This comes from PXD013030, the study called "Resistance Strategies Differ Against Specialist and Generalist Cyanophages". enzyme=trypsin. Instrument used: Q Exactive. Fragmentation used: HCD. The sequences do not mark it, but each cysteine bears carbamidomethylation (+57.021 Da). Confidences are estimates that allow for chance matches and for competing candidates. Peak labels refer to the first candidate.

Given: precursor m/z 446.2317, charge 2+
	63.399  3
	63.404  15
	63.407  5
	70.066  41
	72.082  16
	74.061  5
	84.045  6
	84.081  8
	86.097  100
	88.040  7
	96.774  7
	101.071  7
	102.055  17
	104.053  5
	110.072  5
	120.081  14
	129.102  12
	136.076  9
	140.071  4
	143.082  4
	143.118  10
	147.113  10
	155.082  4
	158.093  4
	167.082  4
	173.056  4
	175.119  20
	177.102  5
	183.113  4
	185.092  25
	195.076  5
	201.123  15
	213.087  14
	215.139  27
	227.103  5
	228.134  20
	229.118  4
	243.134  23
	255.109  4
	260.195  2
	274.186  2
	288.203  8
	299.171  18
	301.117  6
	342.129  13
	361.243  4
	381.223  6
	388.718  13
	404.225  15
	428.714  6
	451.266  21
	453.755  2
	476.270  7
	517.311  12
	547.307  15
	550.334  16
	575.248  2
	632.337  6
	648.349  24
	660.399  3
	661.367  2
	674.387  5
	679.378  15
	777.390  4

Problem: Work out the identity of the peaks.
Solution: 175.119 -> y1, 288.203 -> y2, 451.266 -> y3, 550.334 -> y4, 679.378 -> y5, 388.718 -> y6^2, 213.087 -> b2, 342.129 -> b3, 158.093 -> y1-NH3, 661.367 -> y5-H2O, 195.076 -> b2-H2O, 88.040 -> a1, 185.092 -> a2, 201.123 -> int(EV-CO), 227.103 -> int(PE), 229.118 -> int(EV), 70.066 -> imm P, 72.082 -> imm V, 84.045 -> imm E-H2O, 86.097 -> imm L/I, 102.055 -> imm E, 136.076 -> imm Y

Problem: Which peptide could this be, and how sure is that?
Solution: DPEVYIR
P(correct): 99%

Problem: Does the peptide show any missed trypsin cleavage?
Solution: No site was missed.

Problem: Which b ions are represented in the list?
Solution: b2 and b3.

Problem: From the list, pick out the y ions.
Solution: y1, y2, y3, y4, y5 and y6.